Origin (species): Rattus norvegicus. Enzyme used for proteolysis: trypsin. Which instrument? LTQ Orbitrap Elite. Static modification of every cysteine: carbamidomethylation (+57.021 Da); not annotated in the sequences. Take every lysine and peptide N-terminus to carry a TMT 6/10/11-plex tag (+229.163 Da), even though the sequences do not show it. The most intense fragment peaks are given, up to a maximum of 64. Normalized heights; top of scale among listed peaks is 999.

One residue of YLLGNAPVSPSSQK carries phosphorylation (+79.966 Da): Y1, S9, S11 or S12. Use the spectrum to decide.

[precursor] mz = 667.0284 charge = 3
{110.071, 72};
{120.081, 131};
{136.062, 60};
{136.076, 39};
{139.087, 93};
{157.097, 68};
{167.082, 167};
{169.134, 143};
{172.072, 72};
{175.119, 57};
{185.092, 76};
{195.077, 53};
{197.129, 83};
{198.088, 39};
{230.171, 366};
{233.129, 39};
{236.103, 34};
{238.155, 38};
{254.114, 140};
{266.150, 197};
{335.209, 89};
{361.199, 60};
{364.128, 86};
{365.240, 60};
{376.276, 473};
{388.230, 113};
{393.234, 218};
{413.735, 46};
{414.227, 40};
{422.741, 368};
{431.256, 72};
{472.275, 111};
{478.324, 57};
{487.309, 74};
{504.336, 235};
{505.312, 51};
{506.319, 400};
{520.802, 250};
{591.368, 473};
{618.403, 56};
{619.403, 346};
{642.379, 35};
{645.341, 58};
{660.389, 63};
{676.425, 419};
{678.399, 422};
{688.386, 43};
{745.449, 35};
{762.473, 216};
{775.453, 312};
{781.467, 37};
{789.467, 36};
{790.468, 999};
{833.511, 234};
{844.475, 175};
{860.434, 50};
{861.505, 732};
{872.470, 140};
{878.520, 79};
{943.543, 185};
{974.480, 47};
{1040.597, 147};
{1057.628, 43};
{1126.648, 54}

Take y5(2+) at 388.230, y4 at 678.399 and y5 at 775.453: this evidence fits S9 and not S11. Looking at y3 at 591.368, y4 at 678.399 and y5 at 775.453, the match is with S9, not with S12. S9 fits b4 at 676.425, b5 at 790.468 and b6 at 861.505; the alternative, Y1, fails to. It sits on S9: YLLGNAPVS(+79.97)PSSQK.

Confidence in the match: firm
Peak labels: y1 = 376.276, y2 = 504.336, y3 = 591.368, y4 = 678.399, y5 = 775.453, y5(2+) = 388.230, b1 = 393.234, b2 = 506.319, b3 = 619.403, b4 = 676.425, b5 = 790.468, b6 = 861.505, b8 = 1057.628, y2-NH3 = 487.309, y4-H2O = 660.389, y6-H3PO4(2+) = 422.741, y7-H3PO4 = 943.543, y7-H3PO4(2+) = 472.275, y8-H3PO4(2+) = 520.802, b6-NH3 = 844.475, b8-NH3 = 1040.597, b9-H3PO4 = 1126.648, a1 = 365.240, a2 = 478.324, a5 = 762.473, a6 = 833.511, internal-PS-CO = 157.097, internal-PS-H2O = 167.082, internal-PV-CO = 169.134, internal-GN = 172.072, internal-PS = 185.092, internal-PV = 197.129, internal-PVS(+79.97) = 364.128, imm(Y) = 136.076, whole tag = 230.171